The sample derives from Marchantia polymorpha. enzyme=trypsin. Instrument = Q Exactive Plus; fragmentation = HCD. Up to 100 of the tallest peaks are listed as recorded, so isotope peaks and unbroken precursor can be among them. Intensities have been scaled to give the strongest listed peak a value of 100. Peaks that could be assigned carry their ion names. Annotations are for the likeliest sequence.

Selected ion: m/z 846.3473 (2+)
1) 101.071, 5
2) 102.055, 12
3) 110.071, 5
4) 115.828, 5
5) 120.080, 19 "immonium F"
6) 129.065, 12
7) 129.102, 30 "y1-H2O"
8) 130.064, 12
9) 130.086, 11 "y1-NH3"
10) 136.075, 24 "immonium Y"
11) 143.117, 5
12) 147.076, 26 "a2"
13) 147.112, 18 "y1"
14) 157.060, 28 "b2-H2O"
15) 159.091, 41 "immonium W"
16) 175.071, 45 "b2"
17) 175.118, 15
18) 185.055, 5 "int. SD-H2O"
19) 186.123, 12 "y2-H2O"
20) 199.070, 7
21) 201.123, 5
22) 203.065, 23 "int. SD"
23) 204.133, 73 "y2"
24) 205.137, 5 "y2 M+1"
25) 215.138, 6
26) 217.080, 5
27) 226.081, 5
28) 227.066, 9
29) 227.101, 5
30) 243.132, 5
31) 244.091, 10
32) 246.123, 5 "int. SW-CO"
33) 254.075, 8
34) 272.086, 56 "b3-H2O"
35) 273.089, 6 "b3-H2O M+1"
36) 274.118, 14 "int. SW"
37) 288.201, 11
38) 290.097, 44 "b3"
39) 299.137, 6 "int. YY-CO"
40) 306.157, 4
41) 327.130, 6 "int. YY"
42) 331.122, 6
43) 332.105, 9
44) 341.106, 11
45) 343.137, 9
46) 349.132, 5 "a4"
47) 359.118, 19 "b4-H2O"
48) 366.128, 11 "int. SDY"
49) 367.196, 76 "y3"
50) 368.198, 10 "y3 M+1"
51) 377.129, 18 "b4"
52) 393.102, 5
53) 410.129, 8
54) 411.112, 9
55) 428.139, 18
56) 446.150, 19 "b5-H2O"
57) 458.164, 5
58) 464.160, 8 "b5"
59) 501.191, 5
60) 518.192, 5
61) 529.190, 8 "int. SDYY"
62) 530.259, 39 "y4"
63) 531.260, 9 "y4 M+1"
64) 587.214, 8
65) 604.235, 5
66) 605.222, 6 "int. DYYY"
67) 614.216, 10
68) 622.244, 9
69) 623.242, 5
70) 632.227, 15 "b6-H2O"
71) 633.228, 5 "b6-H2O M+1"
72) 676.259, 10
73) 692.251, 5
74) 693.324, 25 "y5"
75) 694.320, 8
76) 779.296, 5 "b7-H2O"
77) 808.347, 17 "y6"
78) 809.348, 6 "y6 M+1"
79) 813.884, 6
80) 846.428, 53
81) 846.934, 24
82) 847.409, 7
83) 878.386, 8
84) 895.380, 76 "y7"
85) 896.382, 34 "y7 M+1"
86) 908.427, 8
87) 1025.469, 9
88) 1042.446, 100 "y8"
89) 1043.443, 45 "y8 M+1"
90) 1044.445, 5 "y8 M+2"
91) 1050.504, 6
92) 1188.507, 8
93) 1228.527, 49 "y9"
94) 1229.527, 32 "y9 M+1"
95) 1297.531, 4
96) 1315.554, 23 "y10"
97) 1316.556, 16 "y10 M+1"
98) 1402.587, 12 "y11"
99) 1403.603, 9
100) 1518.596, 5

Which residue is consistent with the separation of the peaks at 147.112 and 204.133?
The distance between the peaks is 57.021, which fits the residue mass of glycine (G), 57.021.

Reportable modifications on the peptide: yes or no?
Modifications to report: none.

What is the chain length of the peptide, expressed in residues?
Number of residues: 14.

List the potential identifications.
SSDSSWFSDYYYGK
Posterior probability: 0.99
Lower-ranked matches: nothing close

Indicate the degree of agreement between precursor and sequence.
Referenced to the computed m/z of 846.3466, the error is +0.8 ppm.

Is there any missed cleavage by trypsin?
Missed sites: 0.

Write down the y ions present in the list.
y1, y2, y3, y4, y5, y6, y7, y8, y9, y10 and y11.

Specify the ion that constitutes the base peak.
m/z 1042.446 is due to y8, that is, the last 8 residues (FSDYYYGK), charge 1+.